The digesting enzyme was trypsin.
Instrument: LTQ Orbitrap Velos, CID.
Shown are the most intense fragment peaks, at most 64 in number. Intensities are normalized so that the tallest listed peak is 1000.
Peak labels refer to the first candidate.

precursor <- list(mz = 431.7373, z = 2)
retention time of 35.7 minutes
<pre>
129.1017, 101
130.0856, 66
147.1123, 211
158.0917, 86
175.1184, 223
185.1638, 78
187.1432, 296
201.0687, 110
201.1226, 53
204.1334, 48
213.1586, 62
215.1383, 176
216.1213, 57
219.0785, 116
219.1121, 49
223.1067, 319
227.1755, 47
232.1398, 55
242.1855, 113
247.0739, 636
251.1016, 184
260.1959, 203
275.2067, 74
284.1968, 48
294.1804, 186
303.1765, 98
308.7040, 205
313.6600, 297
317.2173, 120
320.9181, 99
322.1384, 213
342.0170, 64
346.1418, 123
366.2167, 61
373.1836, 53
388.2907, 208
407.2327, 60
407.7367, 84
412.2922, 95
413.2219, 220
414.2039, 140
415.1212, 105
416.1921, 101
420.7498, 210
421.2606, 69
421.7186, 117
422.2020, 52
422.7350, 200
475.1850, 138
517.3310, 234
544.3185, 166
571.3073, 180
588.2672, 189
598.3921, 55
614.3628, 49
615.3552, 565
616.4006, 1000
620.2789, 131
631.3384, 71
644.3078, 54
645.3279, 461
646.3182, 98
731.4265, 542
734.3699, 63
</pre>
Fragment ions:
y1-18	129.1017
y1-17	130.0856
y1	147.1123
a2	219.0785
b2	247.0739
y2	275.2067
y5^2	308.7040
b3	346.1418
y3	388.2907
prec-18^2	422.7350
b4	475.1850
y4	517.3310
b5	588.2672
y5-18	598.3921
y5	616.4006
Best candidate: DMVEIKK
Confidence in the match: highly likely
Alternative assignments: MDVEIKK - less likely
Calculated monoisotopic mass: 861.4630 Da
Intensity explained: 34%
Bond coverage: 5 of 6
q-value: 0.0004
Order not fixed by the main ion series: D1-M2